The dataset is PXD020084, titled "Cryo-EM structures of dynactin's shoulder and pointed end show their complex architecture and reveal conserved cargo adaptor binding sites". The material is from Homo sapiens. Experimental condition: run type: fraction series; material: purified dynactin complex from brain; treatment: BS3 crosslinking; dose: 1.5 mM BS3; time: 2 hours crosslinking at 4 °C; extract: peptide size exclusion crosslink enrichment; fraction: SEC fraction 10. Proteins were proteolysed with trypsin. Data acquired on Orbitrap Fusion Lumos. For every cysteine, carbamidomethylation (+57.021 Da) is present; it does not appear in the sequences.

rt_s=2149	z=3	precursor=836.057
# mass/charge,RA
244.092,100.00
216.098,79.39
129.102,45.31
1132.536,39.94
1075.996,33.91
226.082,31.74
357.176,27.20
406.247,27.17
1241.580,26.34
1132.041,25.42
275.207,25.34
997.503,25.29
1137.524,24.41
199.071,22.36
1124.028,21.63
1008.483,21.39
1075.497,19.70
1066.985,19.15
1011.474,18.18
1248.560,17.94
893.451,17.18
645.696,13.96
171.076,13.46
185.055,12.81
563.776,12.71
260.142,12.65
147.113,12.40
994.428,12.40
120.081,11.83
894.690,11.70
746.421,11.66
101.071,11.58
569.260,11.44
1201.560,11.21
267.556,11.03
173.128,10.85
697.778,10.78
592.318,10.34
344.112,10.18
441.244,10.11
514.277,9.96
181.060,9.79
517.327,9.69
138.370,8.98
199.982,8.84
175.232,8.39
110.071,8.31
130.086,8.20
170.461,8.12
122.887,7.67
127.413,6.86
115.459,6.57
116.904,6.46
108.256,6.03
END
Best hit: NEIQNRLEEDQEDMNELMKK, high
Modifications: none | Monoisotopic mass: 2505.1476 Da | Bond coverage: 11 of 19 | Residues whose order the peaks leave open: N1-E2, Q4-E8, M14-L17
Matched peaks: b2 244.092; a2 216.098; y1-H2O 129.102; y18^2 isotope 1132.536; y17^2 isotope 1075.996; b2-H2O 226.082; b3 357.176; y3 406.247; b10 1241.580; y18^2 1132.041; y2 275.207; b8 997.503; y9 1137.524; y8 1008.483; y17^2 1075.497; y17-NH3^2 1066.985; y10-NH3 1248.560; y7 893.451; b9^2 563.776; internal MK 260.142; y1 147.113; Imm-Q 101.071; y1-NH3 130.086